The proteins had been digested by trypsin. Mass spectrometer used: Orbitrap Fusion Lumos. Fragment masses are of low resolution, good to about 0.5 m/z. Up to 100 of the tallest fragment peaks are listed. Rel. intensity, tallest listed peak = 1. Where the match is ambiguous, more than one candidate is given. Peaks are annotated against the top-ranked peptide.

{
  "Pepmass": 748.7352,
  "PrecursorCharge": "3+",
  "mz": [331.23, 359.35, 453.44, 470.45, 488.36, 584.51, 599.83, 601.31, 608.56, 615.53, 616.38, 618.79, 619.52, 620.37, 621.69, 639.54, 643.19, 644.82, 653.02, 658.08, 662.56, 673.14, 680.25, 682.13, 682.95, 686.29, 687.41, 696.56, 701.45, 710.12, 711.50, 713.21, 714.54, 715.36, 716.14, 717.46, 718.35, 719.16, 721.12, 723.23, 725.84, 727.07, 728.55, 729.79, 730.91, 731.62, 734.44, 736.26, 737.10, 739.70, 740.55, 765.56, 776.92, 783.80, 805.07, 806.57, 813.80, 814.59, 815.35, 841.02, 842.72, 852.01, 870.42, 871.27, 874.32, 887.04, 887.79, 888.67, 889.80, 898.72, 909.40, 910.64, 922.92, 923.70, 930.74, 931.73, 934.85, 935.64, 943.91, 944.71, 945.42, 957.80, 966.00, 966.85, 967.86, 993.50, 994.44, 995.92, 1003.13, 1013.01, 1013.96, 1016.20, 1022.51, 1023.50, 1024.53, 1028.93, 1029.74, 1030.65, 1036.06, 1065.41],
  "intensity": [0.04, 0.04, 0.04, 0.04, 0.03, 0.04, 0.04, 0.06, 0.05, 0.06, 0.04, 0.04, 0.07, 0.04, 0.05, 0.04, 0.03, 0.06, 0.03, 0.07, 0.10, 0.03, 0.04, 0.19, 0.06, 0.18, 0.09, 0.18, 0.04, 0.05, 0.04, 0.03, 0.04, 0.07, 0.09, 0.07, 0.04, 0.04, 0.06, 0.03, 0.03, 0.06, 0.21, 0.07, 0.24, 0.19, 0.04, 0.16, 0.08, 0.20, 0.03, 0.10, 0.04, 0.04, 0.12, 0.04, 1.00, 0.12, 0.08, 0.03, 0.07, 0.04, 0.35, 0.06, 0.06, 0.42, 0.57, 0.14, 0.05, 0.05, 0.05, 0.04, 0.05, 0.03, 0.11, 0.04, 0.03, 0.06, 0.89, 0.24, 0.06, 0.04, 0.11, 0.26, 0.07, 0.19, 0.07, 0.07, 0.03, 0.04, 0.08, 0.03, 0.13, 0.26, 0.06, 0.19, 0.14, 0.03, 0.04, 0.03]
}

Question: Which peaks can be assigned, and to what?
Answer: 615.53 y5 | 728.55 y6 +I | 930.74 y8 +SD | 696.56 y13^2+ | 813.80 y15^2+ +PH | 870.42 y16^2+ +I | 943.91 y17^2+ +F | 993.50 y18^2+ +V | 662.56 y18^3+ | 1028.93 y19^2+ +A | 686.29 y19^3+ | 359.35 b4 | 931.73 y8 M+1

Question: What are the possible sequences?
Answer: TSAVFIPHGPAHVSDIAQQLR (confident)

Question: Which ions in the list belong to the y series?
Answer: y5, y6, y8, y13, y15, y16, y17, y18 and y19.

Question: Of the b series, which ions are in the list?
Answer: b4.

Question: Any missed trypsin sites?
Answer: None present.